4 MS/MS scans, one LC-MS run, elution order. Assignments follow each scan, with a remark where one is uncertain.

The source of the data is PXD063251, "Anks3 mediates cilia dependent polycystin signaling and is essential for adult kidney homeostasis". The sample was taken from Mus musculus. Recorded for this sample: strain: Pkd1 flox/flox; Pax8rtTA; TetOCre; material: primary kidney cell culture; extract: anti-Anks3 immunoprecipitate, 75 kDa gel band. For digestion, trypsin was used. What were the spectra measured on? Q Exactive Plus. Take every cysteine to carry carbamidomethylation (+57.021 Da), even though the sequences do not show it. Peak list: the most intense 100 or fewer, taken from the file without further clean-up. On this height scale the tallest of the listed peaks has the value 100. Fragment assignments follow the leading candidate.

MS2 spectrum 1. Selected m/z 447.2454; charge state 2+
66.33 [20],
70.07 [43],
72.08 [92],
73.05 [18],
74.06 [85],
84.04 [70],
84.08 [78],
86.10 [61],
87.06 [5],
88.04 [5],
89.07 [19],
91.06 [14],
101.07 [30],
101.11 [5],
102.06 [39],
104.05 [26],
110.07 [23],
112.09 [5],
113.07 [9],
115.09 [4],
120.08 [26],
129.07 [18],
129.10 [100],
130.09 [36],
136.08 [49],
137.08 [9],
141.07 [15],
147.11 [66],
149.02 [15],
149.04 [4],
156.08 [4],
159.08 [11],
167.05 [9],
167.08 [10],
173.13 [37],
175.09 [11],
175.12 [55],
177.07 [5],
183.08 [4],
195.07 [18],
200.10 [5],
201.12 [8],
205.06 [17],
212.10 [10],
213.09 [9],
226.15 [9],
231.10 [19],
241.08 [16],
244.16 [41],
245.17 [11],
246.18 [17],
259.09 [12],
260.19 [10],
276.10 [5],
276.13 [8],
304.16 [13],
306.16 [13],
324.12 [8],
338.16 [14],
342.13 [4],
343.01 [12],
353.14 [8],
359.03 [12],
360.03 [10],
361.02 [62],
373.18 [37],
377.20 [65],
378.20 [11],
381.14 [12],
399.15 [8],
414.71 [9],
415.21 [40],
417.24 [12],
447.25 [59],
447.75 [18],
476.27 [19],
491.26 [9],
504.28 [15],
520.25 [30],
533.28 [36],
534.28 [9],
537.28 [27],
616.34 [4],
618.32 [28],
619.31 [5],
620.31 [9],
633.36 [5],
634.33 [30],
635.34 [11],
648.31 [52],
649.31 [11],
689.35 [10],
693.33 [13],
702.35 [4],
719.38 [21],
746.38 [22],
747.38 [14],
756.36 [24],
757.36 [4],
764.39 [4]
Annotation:
72.08,imm V
74.06,imm T
84.04,imm E-H2O
84.08,imm K-NH3
87.06,imm N
101.11,a1
102.06,imm E
112.09,imm R-NH3
120.08,imm F
175.12,y1
304.16,y2
373.18,b3-NH3
447.25,parent++
447.75,parent++ isotope
504.28,y4
618.32,y5
702.35,b6-NH3
719.38,b6
Assignment: KFNVTER
Estimated confidence: 30%
Also possible: none

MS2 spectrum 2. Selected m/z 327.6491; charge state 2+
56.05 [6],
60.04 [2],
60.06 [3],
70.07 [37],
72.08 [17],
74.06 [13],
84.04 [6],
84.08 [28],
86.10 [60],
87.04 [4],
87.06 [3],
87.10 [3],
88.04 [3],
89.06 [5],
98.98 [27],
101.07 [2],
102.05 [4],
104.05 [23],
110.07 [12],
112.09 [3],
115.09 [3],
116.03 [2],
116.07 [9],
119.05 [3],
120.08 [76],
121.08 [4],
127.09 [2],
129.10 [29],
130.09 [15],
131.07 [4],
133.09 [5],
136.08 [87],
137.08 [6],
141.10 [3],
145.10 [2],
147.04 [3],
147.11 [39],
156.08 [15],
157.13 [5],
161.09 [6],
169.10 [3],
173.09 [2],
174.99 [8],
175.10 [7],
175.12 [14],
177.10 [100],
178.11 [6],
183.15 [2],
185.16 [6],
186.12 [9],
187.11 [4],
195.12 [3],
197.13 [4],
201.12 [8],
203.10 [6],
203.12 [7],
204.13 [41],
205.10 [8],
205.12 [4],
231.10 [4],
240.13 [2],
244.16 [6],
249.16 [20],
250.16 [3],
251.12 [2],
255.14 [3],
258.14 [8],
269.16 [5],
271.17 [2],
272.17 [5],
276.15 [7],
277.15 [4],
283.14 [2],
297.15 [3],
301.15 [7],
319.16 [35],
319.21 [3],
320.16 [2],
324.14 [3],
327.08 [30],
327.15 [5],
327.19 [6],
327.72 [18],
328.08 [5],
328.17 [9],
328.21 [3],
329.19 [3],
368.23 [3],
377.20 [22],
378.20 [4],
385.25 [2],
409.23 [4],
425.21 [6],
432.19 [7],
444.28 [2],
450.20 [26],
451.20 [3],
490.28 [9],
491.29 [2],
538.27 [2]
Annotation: none made
Assignment: no reliable match

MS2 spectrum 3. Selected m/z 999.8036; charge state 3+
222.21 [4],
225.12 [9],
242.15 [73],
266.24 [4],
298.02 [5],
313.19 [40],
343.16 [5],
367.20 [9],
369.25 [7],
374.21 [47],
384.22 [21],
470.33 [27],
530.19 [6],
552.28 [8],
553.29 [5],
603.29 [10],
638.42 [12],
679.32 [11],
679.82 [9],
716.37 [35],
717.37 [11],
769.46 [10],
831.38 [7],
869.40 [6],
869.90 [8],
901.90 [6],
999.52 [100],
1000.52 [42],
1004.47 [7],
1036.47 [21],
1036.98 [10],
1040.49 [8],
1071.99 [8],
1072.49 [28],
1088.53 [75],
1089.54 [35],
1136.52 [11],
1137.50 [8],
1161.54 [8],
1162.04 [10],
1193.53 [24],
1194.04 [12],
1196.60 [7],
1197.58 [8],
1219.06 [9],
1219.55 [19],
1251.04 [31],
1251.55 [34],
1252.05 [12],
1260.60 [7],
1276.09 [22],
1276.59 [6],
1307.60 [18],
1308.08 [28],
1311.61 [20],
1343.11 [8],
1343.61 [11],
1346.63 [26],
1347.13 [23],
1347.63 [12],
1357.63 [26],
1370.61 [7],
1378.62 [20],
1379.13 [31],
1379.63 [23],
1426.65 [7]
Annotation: none made
Assignment: unassigned

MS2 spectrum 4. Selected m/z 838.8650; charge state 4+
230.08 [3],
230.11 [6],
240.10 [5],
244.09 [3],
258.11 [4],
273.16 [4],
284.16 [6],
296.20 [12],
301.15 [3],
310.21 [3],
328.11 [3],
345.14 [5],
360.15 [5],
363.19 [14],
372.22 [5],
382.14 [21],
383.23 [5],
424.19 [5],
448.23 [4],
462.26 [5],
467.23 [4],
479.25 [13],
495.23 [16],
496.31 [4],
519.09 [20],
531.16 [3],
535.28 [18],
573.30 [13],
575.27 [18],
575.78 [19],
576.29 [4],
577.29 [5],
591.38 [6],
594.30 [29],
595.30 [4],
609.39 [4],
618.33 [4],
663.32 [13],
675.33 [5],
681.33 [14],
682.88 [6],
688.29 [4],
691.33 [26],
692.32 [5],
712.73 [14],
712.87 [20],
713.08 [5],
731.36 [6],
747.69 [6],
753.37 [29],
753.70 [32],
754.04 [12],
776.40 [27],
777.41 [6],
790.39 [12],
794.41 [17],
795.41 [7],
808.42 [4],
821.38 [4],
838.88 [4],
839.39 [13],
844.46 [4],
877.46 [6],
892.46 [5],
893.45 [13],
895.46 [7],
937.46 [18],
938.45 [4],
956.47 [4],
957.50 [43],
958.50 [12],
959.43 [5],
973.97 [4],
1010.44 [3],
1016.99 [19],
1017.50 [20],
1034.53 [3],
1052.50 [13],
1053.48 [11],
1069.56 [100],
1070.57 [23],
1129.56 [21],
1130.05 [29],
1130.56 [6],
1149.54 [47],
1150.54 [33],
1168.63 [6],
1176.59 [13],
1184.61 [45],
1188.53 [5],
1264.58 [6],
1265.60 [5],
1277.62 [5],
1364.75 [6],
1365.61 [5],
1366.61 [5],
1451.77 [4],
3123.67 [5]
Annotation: none made
Assignment: no reliable match